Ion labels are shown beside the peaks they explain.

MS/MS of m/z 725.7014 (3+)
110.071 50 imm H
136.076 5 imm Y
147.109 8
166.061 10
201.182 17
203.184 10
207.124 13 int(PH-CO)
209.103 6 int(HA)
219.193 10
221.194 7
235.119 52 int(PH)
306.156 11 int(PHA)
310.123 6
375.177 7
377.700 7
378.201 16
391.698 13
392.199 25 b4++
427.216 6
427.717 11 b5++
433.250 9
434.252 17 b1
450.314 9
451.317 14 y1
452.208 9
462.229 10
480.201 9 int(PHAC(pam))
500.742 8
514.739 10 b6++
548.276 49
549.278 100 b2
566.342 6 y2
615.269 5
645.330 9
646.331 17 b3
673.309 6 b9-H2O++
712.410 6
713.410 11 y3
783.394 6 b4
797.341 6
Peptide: (itraq8)-EDPHAC(pam)YATVFDK(itraq8) (very likely, 90%)
Modifications: an iTRAQ 8-plex tag on the N-terminus, propionamide on C6 and an iTRAQ 8-plex tag on K13; Theoretical neutral mass: 2174.0928 Da; Mass error: -4.8 ppm; Intensity explained: 61%; Bond coverage: 9 of 12; Measured neutral mass: 2174.082 Da; Order not fixed by the main ion series: Y7-V10

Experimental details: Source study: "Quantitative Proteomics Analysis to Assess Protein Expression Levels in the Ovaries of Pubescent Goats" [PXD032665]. The analysed material came from Capra hircus. The sample: strain: Anhui white goat; material: ovary; itraq mix: prepubertal and pubertal ovaries. The peptides come from proteins digested with trypsin. Instrument: Q Exactive HF.